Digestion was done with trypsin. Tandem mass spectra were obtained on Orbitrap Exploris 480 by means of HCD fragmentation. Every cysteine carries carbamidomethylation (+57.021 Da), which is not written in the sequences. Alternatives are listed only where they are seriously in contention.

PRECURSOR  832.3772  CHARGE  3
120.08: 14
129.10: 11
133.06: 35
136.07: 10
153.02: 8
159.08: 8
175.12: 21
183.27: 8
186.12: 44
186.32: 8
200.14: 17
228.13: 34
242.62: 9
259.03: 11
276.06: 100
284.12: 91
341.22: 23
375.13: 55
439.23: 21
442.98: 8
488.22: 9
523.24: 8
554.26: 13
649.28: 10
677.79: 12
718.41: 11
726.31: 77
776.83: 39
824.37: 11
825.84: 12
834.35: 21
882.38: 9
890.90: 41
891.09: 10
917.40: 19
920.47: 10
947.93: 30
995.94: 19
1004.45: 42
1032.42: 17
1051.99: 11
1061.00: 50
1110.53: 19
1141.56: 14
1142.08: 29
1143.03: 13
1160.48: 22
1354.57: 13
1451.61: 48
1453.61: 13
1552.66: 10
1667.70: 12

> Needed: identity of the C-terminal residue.
The residue is arginine (R).

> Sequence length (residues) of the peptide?
Residues: 21.

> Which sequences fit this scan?
* DCVINLLDTPGHQDFSEDTYR (99%)

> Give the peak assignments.
276.06: b2, 726.31: y12++, 375.13: b3, 1061.00: y18++, 1451.61: y12, 1004.45: y17++, 890.90: y15++, 776.83: y13++, 228.13: internal IN, 341.22: internal INL, 1160.48: y9, 834.35: y14++, 439.23: y3, 175.12: y1, 995.94: y17-NH3++, 1110.53: y19++, 917.40: y7, 200.14: internal IN-CO, 1032.42: y8, 120.08: imm(F), 1141.56: b10, 554.26: y4, 1354.57: y11, 1667.70: y14, 825.84: y14-NH3++, 677.79: y11++, 1051.99: y18-H2O++, 136.07: imm(Y), 649.28: y10++, 1552.66: y13, 882.38: y15-NH3++, 488.22: b4

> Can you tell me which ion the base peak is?
Ion b2 is the peak at m/z 276.06: the first 2 residues (DC), charge 1+.

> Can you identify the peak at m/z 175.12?
Ion: y1. m/z: 175.12. Corresponds to the last residue (R), charge 1+.